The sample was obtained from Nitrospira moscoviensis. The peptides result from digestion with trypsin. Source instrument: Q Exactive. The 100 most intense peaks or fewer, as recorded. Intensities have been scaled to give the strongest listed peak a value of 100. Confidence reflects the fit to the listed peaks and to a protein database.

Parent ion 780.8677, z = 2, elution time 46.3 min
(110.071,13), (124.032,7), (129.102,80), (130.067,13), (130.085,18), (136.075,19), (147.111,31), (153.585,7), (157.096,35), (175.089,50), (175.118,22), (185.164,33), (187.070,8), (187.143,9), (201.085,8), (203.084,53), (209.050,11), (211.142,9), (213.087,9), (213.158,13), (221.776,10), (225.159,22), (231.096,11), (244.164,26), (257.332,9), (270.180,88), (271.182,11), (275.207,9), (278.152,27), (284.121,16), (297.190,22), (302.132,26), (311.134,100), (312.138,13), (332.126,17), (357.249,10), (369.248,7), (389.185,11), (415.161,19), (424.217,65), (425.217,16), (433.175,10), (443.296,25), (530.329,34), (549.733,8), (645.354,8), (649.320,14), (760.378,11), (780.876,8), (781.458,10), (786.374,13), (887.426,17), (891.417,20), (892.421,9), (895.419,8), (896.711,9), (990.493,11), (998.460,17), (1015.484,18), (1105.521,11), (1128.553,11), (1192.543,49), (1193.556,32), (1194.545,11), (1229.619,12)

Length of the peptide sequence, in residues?
13 residues in total.

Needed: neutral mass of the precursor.
Result 1559.721 Da; calc: (m/z − 1.00728) × 2.

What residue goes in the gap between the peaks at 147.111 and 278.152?
A difference of 131.041 is observed; it matches methionine (M), residue mass 131.040.

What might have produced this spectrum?
#1 MAETIQTHIEEMK [0.99]

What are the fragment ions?
| m/z | ion |
|---|---|
| 110.071 | imm H |
| 129.102 | y1-H2O |
| 130.085 | y1-NH3 |
| 147.111 | y1 |
| 175.089 | a2 |
| 203.084 | b2 |
| 278.152 | y2 |
| 284.121 | internal-AET-H2O |
| 302.132 | internal-AET |
| 332.126 | b3 |
| 389.185 | y3-H2O |
| 415.161 | b4-H2O |
| 433.175 | b4 |
| 649.320 | y5 |
| 786.374 | y6 |
| 887.426 | y7 |
| 998.460 | y8-NH3 |
| 1015.484 | y8 |
| 1229.619 | y10 |
Looks chimeric with: GVLVSDVMDDSPAKK/2 at m/z 780.90, with b2 157.096, b3 270.180, y2 275.207, b4 369.248, y4 443.296, y5 530.329, y6 645.354, y7 760.378, y8 891.417, y9 990.493, y10 1105.521, y11 1192.543